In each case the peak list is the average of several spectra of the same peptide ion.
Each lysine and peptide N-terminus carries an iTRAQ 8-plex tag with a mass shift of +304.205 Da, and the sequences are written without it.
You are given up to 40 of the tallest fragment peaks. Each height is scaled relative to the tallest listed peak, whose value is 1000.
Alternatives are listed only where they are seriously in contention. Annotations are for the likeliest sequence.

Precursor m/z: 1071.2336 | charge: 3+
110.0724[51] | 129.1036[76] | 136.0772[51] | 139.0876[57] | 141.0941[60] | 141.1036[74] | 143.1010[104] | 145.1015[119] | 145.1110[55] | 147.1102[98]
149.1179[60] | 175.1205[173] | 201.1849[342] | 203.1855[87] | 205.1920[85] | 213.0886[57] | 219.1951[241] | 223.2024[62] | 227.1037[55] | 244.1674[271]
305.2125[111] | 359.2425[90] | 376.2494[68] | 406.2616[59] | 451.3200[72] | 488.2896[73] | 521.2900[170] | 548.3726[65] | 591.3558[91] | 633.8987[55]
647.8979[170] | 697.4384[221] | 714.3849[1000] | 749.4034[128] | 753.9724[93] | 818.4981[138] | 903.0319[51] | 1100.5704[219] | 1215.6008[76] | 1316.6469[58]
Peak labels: 175.1205 is y1 +R, 359.2425 is y3 +AI, 488.2896 is y4 +E, 714.3849 is y6 +PE, 1100.5704 is y10, 1215.6008 is y11 +N[+0.9840], 1316.6469 is y12 +T, 406.2616 is b1 +T, 521.2900 is b2 +D, 749.4034 is b4 +LD, 591.3558 is b5 2+ +K, 647.8979 is b6 2+ +L, 697.4384 is b7 2+ +V, 753.9724 is b8 2+ +I, 818.4981 is b9 2+ +E, 213.0886 is internal DP, 227.1037 is internal PE, 305.2125 is whole tag
Suggested sequence: TDLDKLVIEMETN[+0.9840]GTIDPEEAIR
Posterior probability: 0.99
PTMs: deamidation on N13
Source protein: DNA-directed RNA polymerase subunit alpha (rpoA, P0A7Z4)

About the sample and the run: The sample comes from Escherichia coli. Fragmentation: HCD.